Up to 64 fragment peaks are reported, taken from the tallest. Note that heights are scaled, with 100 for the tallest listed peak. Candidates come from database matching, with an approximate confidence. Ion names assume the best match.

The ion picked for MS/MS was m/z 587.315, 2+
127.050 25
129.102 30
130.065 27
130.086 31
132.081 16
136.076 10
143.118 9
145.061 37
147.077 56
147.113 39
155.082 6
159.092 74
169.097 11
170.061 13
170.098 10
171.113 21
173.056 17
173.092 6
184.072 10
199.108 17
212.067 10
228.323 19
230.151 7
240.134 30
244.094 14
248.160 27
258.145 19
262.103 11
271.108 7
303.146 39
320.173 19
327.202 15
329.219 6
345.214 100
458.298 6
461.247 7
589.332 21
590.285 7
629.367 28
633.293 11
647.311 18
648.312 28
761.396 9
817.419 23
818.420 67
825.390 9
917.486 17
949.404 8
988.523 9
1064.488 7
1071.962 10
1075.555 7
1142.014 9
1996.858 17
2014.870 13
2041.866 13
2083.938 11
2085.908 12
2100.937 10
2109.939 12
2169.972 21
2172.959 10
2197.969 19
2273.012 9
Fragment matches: 169.097 b2-H2O | 230.151 a3 | 240.134 b3-H2O | 258.145 b3 | 461.247 y4 | 590.285 y5 | 647.311 y6 | 817.419 y8
First choice: VSAVGLGESQAR (fairly high, 90%)
Chemical formula: C48H84N16O18
Share of listed intensity explained: 10%
Bonds covered: 5 of 11
Organism: Kingella kingae
Order not shown by the fragments: V1-A3, G5-L6, S9-R12

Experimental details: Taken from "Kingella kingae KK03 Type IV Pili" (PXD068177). The sample comes from Kingella kingae PYKK081. Experimental condition: strain: KK03; genotype: wild type; material: purified type IV pili; medium: chocolate agar. Proteolysis was carried out with trypsin. Instrument of acquisition: Orbitrap Exploris 480.